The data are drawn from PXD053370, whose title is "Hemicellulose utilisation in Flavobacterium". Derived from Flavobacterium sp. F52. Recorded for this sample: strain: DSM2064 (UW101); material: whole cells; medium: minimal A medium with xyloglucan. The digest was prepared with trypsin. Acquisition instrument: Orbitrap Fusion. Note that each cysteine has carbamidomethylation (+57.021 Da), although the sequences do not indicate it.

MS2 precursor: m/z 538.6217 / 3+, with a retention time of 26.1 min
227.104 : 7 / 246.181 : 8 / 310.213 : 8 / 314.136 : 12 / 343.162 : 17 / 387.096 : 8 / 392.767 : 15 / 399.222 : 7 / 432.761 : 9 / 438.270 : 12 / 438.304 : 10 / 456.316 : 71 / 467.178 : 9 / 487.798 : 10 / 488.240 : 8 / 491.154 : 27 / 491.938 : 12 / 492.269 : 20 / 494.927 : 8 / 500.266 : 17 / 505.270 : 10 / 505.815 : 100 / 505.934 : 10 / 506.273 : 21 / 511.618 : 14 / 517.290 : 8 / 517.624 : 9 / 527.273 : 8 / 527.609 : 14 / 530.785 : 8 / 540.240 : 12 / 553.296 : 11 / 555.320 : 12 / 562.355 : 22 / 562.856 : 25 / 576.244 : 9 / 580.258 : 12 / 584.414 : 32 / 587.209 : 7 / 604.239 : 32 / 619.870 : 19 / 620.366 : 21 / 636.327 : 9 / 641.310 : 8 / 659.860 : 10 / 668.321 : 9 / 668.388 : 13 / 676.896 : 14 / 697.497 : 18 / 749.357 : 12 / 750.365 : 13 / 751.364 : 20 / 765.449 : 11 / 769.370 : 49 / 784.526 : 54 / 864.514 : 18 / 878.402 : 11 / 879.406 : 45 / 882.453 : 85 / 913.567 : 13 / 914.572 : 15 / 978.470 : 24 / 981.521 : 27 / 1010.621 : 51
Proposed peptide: NM[Oxidation]NDLPESIKPIVK (70%); or NM[Oxidation]NDLPESLKPIVK (25%)
These differ only by I and L, which have the same mass.
Interpreted peaks (first sequence): y9++ = 505.815; y4 = 456.316; y7 = 784.526; y9 = 1010.621; y5 = 584.414; b5 = 604.239; b4 = 491.154; y10++ isotope = 562.856; y10++ = 562.355; y11++ isotope = 620.366; y11++ = 619.870; y6 = 697.497; int(NDL) = 343.162; y7++ = 392.767; y8 isotope = 914.572; y12++ = 676.896; y8 = 913.567; b5-CH4SO = 540.240; int(PES) = 314.136; y4-H2O = 438.304; a5 = 576.244; precursor-CH4SO+++ isotope = 517.624; y2 = 246.181; precursor-CH4SO+++ = 517.290; int(PIV) = 310.213; b5-NH3 = 587.209